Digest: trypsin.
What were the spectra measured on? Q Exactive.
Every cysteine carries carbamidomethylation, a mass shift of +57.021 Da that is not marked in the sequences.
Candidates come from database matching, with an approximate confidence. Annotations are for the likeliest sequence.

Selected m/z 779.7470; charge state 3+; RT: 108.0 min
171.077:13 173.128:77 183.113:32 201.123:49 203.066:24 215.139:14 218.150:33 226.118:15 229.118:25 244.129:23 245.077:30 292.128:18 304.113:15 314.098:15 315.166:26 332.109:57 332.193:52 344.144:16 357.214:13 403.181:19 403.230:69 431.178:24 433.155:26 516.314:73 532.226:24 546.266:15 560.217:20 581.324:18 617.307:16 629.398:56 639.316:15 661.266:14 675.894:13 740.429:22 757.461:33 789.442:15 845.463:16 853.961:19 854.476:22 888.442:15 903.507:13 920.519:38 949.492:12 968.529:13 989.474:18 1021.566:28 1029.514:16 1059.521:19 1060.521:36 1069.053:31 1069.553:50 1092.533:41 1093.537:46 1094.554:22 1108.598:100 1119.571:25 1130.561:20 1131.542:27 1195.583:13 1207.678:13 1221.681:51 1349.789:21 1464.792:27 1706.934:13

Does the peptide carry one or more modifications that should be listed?
No, there is none to report.

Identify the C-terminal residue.
Lysine, symbol K.

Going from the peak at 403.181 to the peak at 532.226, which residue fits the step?
The peaks are 129.045 apart, matching glutamate (E) with residue mass 129.043.

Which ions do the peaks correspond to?
218.150 → y2
332.193 → y3
403.230 → y4
516.314 → y5
629.398 → y6
757.461 → y7
920.519 → y8
1021.566 → y9
1108.598 → y10
1221.681 → y11
1349.789 → y12
1464.792 → y13
789.442 → y14 2+
1706.934 → y15
853.961 → y15 2+
903.507 → y16 2+
1069.053 → y19 2+
1119.571 → y20 2+
201.123 → b2
403.181 → b4
532.226 → b5
315.166 → y3-NH3
740.429 → y7-NH3
845.463 → y15-NH3 2+
183.113 → b2-H2O
173.128 → a2
203.066 → internal-SD
229.118 → internal-EV
244.129 → internal-DK
245.077 → internal-DE
292.128 → internal-YQ
304.113 → internal-TSD
314.098 → internal-SDE-H2O
332.109 → internal-SDE
344.144 → internal-DEV
357.214 → internal-LDK
431.178 → internal-SDEV
433.155 → internal-TSDE
1069.553 → y19 2+ isotope

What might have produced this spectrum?
#1 VTSDEVELDKLSTYQILANAK	very high

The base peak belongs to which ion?
For m/z 1108.598, the assignment is y10: the last 10 residues (STYQILANAK), charge 1+.

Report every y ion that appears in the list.
y2, y3, y4, y5, y6, y7, y8, y9, y10, y11, y12, y13, y14, y15, y16, y19 and y20.

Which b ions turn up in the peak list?
b2, b4 and b5.